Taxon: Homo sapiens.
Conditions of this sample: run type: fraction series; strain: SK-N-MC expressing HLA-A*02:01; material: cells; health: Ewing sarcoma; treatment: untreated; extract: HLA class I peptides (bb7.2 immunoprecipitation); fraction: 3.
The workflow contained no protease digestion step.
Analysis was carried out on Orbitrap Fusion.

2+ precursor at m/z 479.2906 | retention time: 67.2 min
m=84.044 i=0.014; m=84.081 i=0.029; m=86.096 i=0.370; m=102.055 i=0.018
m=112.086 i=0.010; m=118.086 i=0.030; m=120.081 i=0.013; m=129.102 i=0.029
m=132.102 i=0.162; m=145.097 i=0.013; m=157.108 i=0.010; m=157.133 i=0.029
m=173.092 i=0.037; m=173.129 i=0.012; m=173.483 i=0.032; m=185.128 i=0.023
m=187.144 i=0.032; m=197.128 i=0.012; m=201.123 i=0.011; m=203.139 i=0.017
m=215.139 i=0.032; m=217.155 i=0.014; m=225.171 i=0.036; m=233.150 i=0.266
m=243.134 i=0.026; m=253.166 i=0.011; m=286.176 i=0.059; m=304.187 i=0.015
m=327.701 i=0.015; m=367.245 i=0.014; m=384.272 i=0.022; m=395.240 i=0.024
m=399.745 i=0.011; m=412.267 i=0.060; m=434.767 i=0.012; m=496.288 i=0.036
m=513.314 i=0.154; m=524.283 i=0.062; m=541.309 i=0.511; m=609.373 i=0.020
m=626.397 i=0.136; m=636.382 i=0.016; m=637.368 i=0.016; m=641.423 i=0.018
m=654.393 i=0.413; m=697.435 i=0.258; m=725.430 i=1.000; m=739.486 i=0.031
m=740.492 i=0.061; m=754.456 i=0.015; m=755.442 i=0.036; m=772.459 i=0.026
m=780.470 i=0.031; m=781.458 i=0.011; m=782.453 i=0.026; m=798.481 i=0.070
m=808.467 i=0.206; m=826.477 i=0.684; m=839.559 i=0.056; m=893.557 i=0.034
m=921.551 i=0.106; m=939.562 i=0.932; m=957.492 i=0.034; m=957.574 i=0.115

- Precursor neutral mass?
  The value is 956.567 Da, the product of (m/z − 1.00728) and 2.

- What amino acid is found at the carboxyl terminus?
  Leucine or isoleucine, written L/I.

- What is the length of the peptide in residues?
  Its length is 9 residues.

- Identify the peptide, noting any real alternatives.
  RLAAELATL
Conf.: 0.99

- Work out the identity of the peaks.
  m/z 84.04: imm(E-18)
m/z 86.10: imm(L/I)
m/z 102.06: imm(E)
m/z 112.09: imm(R-17)
m/z 132.10: y1
m/z 145.10: int. AT-28
m/z 157.13: int. LA-28
m/z 173.09: int. AT
m/z 185.13: int. LA
m/z 215.14: y2-18
m/z 233.15: y2
m/z 243.13: int. EL
m/z 253.17: b2-17
m/z 286.18: y3-18
m/z 304.19: y3
m/z 327.70: b6(2+)
m/z 384.27: a4
m/z 395.24: b4-17
m/z 412.27: b4
m/z 513.31: a5
m/z 524.28: b5-17
m/z 541.31: b5
m/z 626.40: a6
m/z 636.38: b6-18
m/z 637.37: b6-17
m/z 654.39: b6
m/z 697.44: a7
m/z 725.43: b7
m/z 798.48: a8
m/z 808.47: b8-18
m/z 826.48: b8
m/z 957.57: p

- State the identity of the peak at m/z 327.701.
  The peak at m/z 327.701 is b6(2+): the first 6 residues (RLAAEL), charge 2+.

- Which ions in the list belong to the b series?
  b4, b5, b6, b7 and b8.

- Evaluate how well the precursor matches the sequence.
  A theoretical m/z of 479.2900 puts the error at +1.2 ppm.